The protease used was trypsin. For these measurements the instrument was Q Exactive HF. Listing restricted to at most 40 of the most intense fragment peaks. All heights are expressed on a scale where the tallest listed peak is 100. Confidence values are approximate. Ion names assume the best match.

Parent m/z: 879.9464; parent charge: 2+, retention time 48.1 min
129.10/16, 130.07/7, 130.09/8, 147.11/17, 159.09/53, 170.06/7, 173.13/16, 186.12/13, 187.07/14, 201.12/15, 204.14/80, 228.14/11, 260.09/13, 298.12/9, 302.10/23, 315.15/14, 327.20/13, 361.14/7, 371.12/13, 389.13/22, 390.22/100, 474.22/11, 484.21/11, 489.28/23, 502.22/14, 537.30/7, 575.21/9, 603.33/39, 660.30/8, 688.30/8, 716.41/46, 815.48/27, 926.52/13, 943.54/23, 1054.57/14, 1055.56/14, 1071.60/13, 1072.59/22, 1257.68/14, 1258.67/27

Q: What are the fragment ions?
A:
129.10,y1-H2O
130.09,y1-NH3
147.11,y1
159.09,W immonium
173.13,a2
186.12,y2-H2O
187.07,int. GE
201.12,b2
204.14,y2
228.14,int. QV
260.09,int. SDG
302.10,int. DGE
315.15,int. WQ
327.20,int. VLN
389.13,int. SDGE
390.22,y3
474.22,a5
484.21,b5-H2O
489.28,y4
502.22,b5
603.33,y5
660.30,a6
688.30,b6
716.41,y6
815.48,y7
926.52,y8-NH3
943.54,y8
1054.57,y9-NH3
1071.60,y9
1257.68,y10

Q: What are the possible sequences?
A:
#1 LSDGEWQQVLNVWGK [99%]